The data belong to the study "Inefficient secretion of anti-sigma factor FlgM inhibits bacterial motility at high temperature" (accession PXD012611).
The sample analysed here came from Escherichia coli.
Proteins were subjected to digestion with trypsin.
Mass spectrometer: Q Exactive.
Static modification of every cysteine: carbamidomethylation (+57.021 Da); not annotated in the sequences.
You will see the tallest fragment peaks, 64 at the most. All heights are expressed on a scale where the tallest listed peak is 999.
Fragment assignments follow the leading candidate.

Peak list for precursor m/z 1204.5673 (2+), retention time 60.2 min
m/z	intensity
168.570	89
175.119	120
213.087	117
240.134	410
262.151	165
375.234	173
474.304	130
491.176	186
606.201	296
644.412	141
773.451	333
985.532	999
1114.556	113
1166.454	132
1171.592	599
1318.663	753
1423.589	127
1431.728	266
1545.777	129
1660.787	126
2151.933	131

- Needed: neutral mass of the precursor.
  2407.120 Da, from (m/z − 1.00728) × 2.

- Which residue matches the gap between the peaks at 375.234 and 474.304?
  With a residue mass of 99.068, valine (V) matches the gap of 99.070.

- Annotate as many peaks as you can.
  y(1) (175.119), y(2) (262.151), y(3) (375.234), y(4) (474.304), y(6) (644.412), y(7) (773.451), y(9) (985.532), y(10) (1114.556), y(11) (1171.592), y(12) (1318.663), y(13) (1431.728), y(14) (1545.777), b(12) (1423.589), b(2)-H2O (240.134), internal-PD (213.087), internal-PDYD (491.176), internal-PDYDD (606.201)

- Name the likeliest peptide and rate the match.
    EKPDYDDNLFGEPDEGIVISR (confidence 99%)